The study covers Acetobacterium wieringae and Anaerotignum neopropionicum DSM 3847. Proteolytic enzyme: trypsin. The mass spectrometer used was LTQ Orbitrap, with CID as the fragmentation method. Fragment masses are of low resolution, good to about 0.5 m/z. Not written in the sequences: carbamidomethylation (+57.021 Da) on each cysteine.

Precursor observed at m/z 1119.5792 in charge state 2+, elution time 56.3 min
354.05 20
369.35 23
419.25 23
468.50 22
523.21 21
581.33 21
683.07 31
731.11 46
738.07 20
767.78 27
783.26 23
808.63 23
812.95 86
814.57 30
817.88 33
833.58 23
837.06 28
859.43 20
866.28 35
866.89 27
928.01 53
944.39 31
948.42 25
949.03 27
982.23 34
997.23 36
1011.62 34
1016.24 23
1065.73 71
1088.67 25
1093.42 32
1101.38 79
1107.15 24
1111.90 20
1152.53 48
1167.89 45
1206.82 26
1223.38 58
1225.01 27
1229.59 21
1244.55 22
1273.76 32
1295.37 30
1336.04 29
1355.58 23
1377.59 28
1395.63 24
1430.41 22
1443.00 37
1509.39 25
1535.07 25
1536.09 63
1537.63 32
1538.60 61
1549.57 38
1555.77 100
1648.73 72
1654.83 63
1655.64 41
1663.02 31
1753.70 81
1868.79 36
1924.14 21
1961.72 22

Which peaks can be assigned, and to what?
354.05: b_4-18; 866.28: y_7; 944.39: b_9; 1223.38: y_10; 1355.58: b_13-17; 1377.59: y_12-18; 1395.63: y_12; 1555.77: y_13; 1648.73: b_15; 1654.83: y_14; 1655.64: y_14 iso1; 1753.70: y_15; 1924.14: y_17; 1961.72: b_18-17

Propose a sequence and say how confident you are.
SQVGLVVCTAIDEYLDNTIK [90%]

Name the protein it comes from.
DUF1015 family protein (ACWI_06130, A0A1F2PLM5, Acetobacterium wieringae), residues 101 to 120; number of other genes with the same peptide: 1.

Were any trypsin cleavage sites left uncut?
No missed cleavages.

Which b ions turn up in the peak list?
b9 and b15.

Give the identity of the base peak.
The ion observed at m/z 1555.77 is y_13. It represents the last 13 residues (CTAIDEYLDNTIK), charge 1+.